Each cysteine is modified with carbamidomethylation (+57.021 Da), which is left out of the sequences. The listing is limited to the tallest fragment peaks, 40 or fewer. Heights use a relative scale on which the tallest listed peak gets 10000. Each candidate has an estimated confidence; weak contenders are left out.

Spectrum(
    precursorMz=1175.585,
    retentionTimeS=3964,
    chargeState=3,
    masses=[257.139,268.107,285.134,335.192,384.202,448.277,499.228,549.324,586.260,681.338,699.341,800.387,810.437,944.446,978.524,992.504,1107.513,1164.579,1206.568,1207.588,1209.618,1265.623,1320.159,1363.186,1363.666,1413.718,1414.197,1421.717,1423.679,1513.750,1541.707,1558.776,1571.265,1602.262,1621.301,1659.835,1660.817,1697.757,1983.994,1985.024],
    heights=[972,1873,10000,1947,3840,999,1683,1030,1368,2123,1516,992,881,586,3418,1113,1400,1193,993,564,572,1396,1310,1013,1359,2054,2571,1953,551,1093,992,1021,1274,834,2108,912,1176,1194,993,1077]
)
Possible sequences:
#1 FHVDSITSGYVTAYGPGLTHGVTGEPANFTISTK [confident]
Monoisotopic mass: 3523.7260 Da
Share of listed intensity explained: 77%
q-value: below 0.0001
Measured neutral mass: 3523.733 Da
Stretches of unproven order: F1-H2, S8-G9, T12-Y14, G15-L18, G21-V22, G24-E25, P26-A27, N28-F29, S32-K34
Assigned peaks:
  285.134 b2
  384.202 b3
  978.524 y9
  681.338 b6-H2O
  1413.718 y28++
  1421.717 y14
  335.192 y3
  499.228 b4
  699.341 b6
  1107.513 b10
  1265.623 y12
  586.260 b5
  1571.265 y31++
  1164.579 y11
  992.504 y20++
  1513.750 y30++
  549.324 y5
  1558.776 y15
  1363.186 y27++
  448.277 y4
  1206.568 b11
  1983.994 y20
  800.387 b7
  1541.707 b14
  257.139 a2
  1659.835 y16
  810.437 y7
  944.446 b9
  1209.618 y24++

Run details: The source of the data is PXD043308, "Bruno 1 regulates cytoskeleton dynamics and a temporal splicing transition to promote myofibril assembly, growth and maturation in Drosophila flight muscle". Sample source (organism): Drosophila melanogaster. Sample conditions: material: flight muscle. Protease: trypsin. Fragment spectra were generated by HCD and measured on Q Exactive HF.